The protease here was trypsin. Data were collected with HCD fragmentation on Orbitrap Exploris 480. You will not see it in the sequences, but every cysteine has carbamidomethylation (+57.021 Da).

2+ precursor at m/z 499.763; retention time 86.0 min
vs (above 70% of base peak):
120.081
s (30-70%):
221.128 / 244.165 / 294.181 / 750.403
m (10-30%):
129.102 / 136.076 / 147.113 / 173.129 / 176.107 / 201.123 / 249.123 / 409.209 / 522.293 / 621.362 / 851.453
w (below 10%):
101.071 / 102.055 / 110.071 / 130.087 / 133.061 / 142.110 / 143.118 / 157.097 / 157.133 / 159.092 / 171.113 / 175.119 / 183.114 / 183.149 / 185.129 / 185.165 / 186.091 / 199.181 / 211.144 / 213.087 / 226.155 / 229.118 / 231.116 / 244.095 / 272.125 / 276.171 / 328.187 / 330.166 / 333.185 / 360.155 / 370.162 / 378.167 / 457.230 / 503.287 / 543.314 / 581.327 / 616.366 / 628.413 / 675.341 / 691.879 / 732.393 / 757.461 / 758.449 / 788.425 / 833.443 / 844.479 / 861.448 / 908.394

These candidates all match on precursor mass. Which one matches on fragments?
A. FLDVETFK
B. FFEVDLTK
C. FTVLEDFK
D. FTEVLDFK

The answer is D. For the b and y ions, the match counts are 3 for A, 2 for B, 6 for C and 9 for D.

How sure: 99%
Identified fragments: 102.06 = E immonium | 120.08 = F immonium | 129.10 = y1-H2O | 130.09 = y1-NH3 | 147.11 = y1 | 201.12 = int(EV-CO) | 221.13 = a2 | 229.12 = int(EV) | 231.12 = b2-H2O | 249.12 = b2 | 276.17 = y2-H2O | 294.18 = y2 | 328.19 = int(VLD) | 330.17 = int(TEV) | 360.16 = b3-H2O | 378.17 = b3 | 409.21 = y3 | 457.23 = int(EVLD) | 522.29 = y4 | 621.36 = y5 | 732.39 = y6-H2O | 750.40 = y6 | 833.44 = y7-H2O | 851.45 = y7